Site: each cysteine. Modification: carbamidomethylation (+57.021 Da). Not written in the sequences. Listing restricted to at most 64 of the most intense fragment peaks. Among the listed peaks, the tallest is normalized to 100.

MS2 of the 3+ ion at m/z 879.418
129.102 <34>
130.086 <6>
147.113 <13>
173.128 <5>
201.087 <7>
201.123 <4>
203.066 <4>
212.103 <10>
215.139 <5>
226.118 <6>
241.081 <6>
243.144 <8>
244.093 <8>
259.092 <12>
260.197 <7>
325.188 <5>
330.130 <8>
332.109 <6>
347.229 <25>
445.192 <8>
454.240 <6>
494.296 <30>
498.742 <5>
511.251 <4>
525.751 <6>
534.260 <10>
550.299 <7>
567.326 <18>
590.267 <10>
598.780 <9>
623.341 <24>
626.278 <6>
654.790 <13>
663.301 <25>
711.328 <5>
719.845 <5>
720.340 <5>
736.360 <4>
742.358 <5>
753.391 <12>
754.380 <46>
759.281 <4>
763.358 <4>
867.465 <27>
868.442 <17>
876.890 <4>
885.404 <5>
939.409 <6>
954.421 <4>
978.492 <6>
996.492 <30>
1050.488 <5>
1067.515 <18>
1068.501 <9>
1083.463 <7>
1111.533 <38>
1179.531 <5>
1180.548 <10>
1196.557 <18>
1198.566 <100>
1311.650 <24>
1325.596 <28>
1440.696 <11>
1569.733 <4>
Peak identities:
* 147.11 = y1
* 260.20 = y2
* 347.23 = y3
* 494.30 = y4
* 623.34 = y5
* 754.38 = y6
* 867.47 = y7
* 1111.53 = y9
* 1198.57 = y10
* 1311.65 = y11
* 1440.70 = y12
* 1569.73 = y13
* 243.14 = b2
* 454.24 = b4
* 567.33 = b5
* 753.39 = b7
* 498.74 = b9^2
* 1067.52 = b10
* 534.26 = b10^2
* 1196.56 = b11
* 598.78 = b11^2
* 1325.60 = b12
* 663.30 = b12^2
* 719.85 = b13^2
* 763.36 = b14^2
* 885.40 = b16^2
* 129.10 = y1-H2O
* 130.09 = y1-NH3
* 978.49 = y8-H2O
* 1180.55 = y10-H2O
* 226.12 = b2-NH3
* 550.30 = b5-NH3
* 736.36 = b7-NH3
* 1050.49 = b10-NH3
* 525.75 = b10-NH3^2
* 1179.53 = b11-NH3
* 590.27 = b11-NH3^2
* 654.79 = b12-NH3^2
* 711.33 = b13-NH3^2
* 876.89 = b16-NH3^2
* 173.13 = IS-CO internal
* 201.09 = AE internal
* 201.12 = IS internal
* 203.07 = SD internal
* 212.10 = NP internal
* 241.08 = EE-H2O internal
* 244.09 = DQ internal
* 259.09 = EE internal
* 325.19 = PNL internal
* 330.13 = AEE internal
* 332.11 = SDE internal
* 445.19 = EISD internal
* 511.25 = PNLGE internal
* 626.28 = PNLGED internal
Best candidate: KNPNLGEDQAEEISDELMEFSLK (99%)
Modifications: none; Formula: C112H178N28O43S; Calculated monoisotopic mass: 2635.2323 Da; Intensity explained: 89%; Backbone bonds with an ion: 17 of 22; From protein: M-phase inducer phosphatase 3 (CDC25C, P30307); Order not fixed by the main ion series: K1-N2, P3-N4, G6-E7, D8-Q9, D15-E16

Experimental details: Organism: Homo sapiens. Ions fragmented via HCD.